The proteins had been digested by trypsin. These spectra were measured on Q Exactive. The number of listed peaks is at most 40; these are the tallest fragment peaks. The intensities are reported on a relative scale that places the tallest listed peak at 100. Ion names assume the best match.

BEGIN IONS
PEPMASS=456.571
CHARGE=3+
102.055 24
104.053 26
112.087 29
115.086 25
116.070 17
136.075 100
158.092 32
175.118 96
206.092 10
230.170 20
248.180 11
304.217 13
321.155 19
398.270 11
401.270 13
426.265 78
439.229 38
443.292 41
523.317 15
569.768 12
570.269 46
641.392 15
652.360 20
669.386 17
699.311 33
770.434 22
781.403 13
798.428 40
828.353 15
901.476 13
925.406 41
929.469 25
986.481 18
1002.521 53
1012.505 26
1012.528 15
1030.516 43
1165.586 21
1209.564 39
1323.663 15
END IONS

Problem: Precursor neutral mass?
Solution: First m/z − 1.00728, then × 3: 1366.691 Da.

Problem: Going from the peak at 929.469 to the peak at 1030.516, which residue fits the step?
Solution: Gap of 101.047 observed, consistent with residue mass 101.048 for threonine (T).

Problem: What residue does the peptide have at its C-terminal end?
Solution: That is arginine (R).

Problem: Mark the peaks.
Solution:
* 175.118 = y1
* 439.229 = y3
* 570.269 = y4
* 699.311 = y5
* 828.353 = y6
* 925.406 = y7
* 443.292 = b2
* 669.386 = b4
* 798.428 = b5
* 929.469 = b6
* 1030.516 = b7
* 158.092 = y1-NH3
* 321.155 = y2-NH3
* 426.265 = b2-NH3
* 523.317 = b3-NH3
* 652.360 = b4-NH3
* 781.403 = b5-NH3
* 1012.505 = b7-H2O
* 641.392 = a4
* 770.434 = a5
* 901.476 = a6
* 1002.521 = a7
* 102.055 = imm. E
* 104.053 = imm. M
* 112.087 = imm. R-NH3
* 136.075 = imm. Y
* 230.170 = cleaved tag

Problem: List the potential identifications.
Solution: [TMT6plex]-GRPEEMTYR (confident)